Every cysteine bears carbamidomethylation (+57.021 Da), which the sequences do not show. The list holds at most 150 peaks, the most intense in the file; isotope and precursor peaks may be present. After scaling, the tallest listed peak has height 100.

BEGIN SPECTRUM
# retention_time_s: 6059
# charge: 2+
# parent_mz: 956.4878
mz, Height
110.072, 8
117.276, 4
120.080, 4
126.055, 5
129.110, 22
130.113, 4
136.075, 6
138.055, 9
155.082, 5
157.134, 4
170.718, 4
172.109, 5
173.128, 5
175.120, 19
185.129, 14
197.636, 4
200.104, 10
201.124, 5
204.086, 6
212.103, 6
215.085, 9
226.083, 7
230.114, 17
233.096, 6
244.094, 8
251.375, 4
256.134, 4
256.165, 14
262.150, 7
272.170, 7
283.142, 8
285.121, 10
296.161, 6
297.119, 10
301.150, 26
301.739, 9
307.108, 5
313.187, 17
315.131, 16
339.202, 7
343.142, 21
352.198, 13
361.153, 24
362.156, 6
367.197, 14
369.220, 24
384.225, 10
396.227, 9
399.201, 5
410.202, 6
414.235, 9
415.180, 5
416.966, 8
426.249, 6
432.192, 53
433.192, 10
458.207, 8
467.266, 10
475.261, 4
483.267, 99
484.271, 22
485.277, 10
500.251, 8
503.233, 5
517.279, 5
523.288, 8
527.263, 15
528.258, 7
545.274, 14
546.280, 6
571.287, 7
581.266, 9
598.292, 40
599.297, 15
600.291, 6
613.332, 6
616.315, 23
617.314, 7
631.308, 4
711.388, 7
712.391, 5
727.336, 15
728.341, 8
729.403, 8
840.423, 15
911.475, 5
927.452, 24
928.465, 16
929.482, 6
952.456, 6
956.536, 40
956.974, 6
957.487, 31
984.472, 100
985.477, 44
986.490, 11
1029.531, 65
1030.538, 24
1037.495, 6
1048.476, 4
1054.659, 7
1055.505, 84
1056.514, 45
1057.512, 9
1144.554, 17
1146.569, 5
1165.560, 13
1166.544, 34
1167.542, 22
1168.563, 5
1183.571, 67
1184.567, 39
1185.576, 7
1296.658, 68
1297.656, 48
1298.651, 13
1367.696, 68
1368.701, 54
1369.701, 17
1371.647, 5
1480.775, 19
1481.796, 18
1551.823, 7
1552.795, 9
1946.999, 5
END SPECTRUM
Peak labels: y10 984.47; y5 483.27; y11 1055.51; y13 1296.66; y14 1367.70; y12 1183.57; y14 isotope 1368.70; b4 432.19; y13 isotope 1297.66; y11 isotope 1056.51; y10 isotope 985.48; y6 598.29; y12 isotope 1184.57; y12-NH3 1166.54; internal-TQA 301.15; y9 927.45; b3 361.15; y3 369.22; b6 616.32; y5 isotope 484.27; y12-NH3 isotope 1167.54; b3-H2O 343.14; y15 1480.78; y1 175.12; internal-QAL 313.19; internal-TQ 230.11; y14 2nd isotope 1369.70; y8 840.42; b5-H2O 527.26; y6 isotope 599.30; y7 727.34; b5 545.27; internal-ALA 256.17; internal-AL 185.13; y12-H2O 1165.56; y3-NH3 352.20; y13 2nd isotope 1298.65; internal-QALA 384.23; y5 2nd isotope 485.28; b4 isotope 433.19; internal-QA 200.10; y11 2nd isotope 1057.51; internal-TQAL 414.24; y6-NH3 581.27; b2-H2O 215.09; b7 729.40; y7 isotope 728.34; internal-TQA-H2O 283.14; y12 2nd isotope 1185.58; y11++ 528.26; b7-H2O 711.39; y2 272.17; b6 isotope 617.31; y16 1551.82; y11-H2O 1037.50; y4 426.25; b5 isotope 546.28; internal-GGP 212.10; b2 233.10; b3 isotope 362.16; internal-QA-CO 172.11; b9-NH3 911.48; b7-H2O isotope 712.39; internal-LEDG 415.18; internal-GP 155.08; internal-SL 201.12; internal-SL-CO 173.13; a5 517.28; internal-AL-CO 157.13
Proposed sequence: MTQALALQAGSLEDGGPPR, 0.99
Chemical formula: C80H134N24O28S
Calculated mass: 1910.9520 Da
Mass error: +4.7 ppm
Precursor neutral mass: 1910.961 Da
Stretches of unproven order: M1-T2
Further peaks fit a co-eluting peptide: ENALNNLDPNTELNVSR/2 at m/z 956.97, with b2 244.09; y2 262.15; b3 315.13; y4 475.26; y9 1029.53; y10 1144.55

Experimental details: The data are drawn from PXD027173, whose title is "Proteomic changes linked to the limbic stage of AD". The sample is from Homo sapiens. The sample: material: brain tissue, entorhinal cortex; clinical group: Alzheimer's disease (Braak stage III-IV); extract: NAS-d3 chemical acetylation, unenriched peptides (global proteome and acetylome). For digestion, trypsin was used. Spectra from Q Exactive HF, fragmentation method HCD.